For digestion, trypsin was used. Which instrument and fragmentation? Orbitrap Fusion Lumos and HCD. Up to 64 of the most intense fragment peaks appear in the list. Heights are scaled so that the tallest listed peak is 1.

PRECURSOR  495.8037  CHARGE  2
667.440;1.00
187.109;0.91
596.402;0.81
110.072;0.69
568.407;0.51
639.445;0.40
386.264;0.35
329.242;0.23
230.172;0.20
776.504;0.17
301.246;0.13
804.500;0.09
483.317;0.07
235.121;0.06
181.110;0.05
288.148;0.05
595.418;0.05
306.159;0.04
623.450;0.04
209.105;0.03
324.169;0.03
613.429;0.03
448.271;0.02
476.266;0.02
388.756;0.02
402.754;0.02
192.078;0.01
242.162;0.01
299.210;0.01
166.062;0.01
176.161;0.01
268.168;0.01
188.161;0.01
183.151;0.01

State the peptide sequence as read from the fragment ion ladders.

The precursor at m/z 495.8037 with charge 2+ has a neutral mass of 989.593 Da.

From a start of one proton (1.007), the b ions read from the N-terminal end:
b1 329.242: +328.235 = V with the terminal +229.16
b2 386.264: +57.022 = G
b3 483.317: +97.053 = P
b4 596.402: +113.085 = L/I
b5 667.440: +71.038 = A
b6 804.500: +137.060 = H
Gap from the last b ion to MH+ - H2O: 168.09 = possibly A + P (order not shown)

Combined: [TMT6plex]-VGPLAH{168.09}. These steps give only the mass of each gap. Any L could be I.

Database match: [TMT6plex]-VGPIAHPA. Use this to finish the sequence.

- PA: calculated 168.090, observed 168.09
The peptide's calculated mass is 989.586 Da.

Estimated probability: 99%
Peak assignments:
187.109	y2
324.169	y3
329.242	b1
386.264	b2
483.317	b3
596.402	b4
667.440	b5
804.500	b6
402.754	b6 2+
306.159	y3-H2O
301.246	a1
568.407	a4
639.445	a5
776.504	a6
181.110	int. AH-CO
209.105	int. AH
235.121	int. HP
268.168	int. GPI
110.072	imm. H
230.172	whole tag